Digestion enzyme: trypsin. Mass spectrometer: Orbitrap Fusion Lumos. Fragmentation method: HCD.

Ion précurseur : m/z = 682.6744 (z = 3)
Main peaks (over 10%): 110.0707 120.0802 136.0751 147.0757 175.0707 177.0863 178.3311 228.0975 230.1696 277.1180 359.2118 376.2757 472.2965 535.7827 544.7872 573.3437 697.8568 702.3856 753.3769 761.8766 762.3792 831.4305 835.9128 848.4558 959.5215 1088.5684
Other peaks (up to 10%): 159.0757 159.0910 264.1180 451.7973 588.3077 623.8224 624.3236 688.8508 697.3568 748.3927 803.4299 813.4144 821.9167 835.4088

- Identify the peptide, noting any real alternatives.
  1) ELTEEK[TMT6plex]ESAFEFLSSA (firm, 99%)

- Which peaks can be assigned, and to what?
    177.0863 y2
  264.1180 y3
  959.5215 b6
  1088.5684 b7
  544.7872 b7 2+
  588.3077 b8 2+
  623.8224 b9 2+
  697.3568 b10 2+
  761.8766 b11 2+
  835.4088 b12 2+
  159.0757 y2-H2O
  535.7827 b7-H2O 2+
  688.8508 b10-NH3 2+
  120.0802 imm. F
  230.1696 intact tag
  624.3236 b9 2+ isotope
  697.8568 b10 2+ isotope
  762.3792 b11 2+ isotope
  835.9128 b12 2+ isotope

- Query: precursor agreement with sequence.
  Error -1.5 ppm vs. calculated m/z 682.6754.